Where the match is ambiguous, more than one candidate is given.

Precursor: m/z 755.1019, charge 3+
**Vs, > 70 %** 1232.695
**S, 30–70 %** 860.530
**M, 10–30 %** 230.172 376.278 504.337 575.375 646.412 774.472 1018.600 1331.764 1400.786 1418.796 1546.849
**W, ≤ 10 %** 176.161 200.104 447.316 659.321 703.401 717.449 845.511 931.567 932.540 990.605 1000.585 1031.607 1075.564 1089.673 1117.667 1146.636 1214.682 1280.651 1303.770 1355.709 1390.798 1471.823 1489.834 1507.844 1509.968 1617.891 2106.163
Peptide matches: {"(tmt)-SK(tmt)ADASVDVSAGAAAGAK(tmt)": "99%"}
Calculated mass: 2262.2788 Da
Bond coverage: 14 of 17
Protein's organism: Cupriavidus necator
Precursor neutral mass: 2262.284 Da
Peaks accounted for: int(AGA) = 200.104; whole tag = 230.172; y1 = 376.278; y2 = 447.316; y3 = 504.337; y4 = 575.375; y5 = 646.412; y6 = 717.449; y7 = 774.472; y8 = 845.511; b4 = 860.530; b5 = 931.567; y9 = 932.540; a6 = 990.605; b6-18 = 1000.585; b6 = 1018.600; y10 = 1031.607; a7 = 1089.673; b7 = 1117.667; y11 = 1146.636; b8-18 = 1214.682; b8 = 1232.695; a9 = 1303.770; b9 = 1331.764; a10 = 1390.798; b10-18 = 1400.786; b10 = 1418.796; b11-18 = 1471.823; b11 = 1489.834; b12 = 1546.849; b13 = 1617.891

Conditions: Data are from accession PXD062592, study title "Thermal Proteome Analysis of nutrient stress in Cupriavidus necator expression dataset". The analysed material came from Cupriavidus necator H16. The sample: strain: H16; material: cells. Proteolysis was carried out with trypsin. Spectra were acquired on Q Exactive. Processing: isotope clusters collapsed and converted to charge 1; other peaks left as measured.